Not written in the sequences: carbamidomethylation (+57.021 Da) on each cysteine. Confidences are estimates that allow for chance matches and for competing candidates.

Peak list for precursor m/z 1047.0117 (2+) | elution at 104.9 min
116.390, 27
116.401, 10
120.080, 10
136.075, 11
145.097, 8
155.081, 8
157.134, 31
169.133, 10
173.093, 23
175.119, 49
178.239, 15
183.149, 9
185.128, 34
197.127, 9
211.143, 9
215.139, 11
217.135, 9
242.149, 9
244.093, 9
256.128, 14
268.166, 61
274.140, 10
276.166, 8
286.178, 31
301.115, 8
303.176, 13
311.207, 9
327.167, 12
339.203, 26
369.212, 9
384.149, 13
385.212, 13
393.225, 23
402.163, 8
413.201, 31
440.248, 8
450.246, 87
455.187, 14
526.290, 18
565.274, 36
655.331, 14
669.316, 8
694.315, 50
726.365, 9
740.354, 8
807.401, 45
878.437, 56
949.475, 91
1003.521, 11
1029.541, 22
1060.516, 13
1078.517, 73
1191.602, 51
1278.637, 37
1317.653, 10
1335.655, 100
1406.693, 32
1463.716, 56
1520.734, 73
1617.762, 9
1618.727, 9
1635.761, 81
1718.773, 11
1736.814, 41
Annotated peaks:
175.119  y1 +R
303.176  y2 +Q
450.246  y3 +F
565.274  y4 +D
694.315  y5 +E
807.401  y6 +I
878.437  y7 +A
949.475  y8 +A
1078.517  y9 +E
1191.602  y10 +L
1278.637  y11 +S
1335.655  y12 +G
1406.693  y13 +A
1463.716  y14 +G
1520.734  y15 +G
1635.761  y16 +D
1736.814  y17 +T
185.128  b2 +AL
286.178  b3 +T
1060.516  y9-H2O
1317.653  y12-H2O
1617.762  y16-H2O
1618.727  y16-NH3
268.166  b3-H2O
339.203  b4-H2O
440.248  b5-H2O
669.316  b8-H2O
740.354  b9-H2O
157.134  a2
145.097  internal TA-CO
155.081  internal TA-H2O
173.093  internal TA
197.127  internal LT-H2O
215.139  internal LT
256.128  internal TAT-H2O
274.140  internal TAT
301.115  internal DGGA
120.080  imm(F)
Top hit: ALTATDGGAGSLEAAIEDFQR
Conf.: almost certain
Other candidates: none found
Mass error: +0.7 ppm
Intensity explained: 79%
Cleavages seen: 19 of 20

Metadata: Species of origin: Moorella thermoacetica ATCC 39073. Experimental condition: strain: ATCC 39073. The protease used was trypsin. Fragmentation was carried out by HCD, with Orbitrap Fusion Lumos as the instrument.